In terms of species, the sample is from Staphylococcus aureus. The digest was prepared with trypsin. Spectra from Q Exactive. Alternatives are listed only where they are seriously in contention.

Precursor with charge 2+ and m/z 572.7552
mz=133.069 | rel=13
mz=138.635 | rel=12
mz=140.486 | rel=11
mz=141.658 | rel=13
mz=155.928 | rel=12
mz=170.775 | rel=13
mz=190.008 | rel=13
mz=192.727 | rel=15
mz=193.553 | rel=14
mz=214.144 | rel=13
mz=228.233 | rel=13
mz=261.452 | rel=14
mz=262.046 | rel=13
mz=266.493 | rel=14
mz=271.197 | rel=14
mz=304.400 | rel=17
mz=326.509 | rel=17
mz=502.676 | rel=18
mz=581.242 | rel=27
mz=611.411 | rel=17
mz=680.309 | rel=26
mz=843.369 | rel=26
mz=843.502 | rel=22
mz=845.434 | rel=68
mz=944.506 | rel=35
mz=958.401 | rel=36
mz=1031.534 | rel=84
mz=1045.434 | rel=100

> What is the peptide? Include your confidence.
1. VSDYVMDMGK (very strong, 99%)

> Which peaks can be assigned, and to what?
581.242 -> y5+, 680.309 -> y6+, 843.369 -> y7+, 958.401 -> y8+, 1045.434 -> y9+

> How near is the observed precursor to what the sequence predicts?
We calculate m/z 572.7543, so the error is +1.6 ppm.

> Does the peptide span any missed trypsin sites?
No missed cleavages.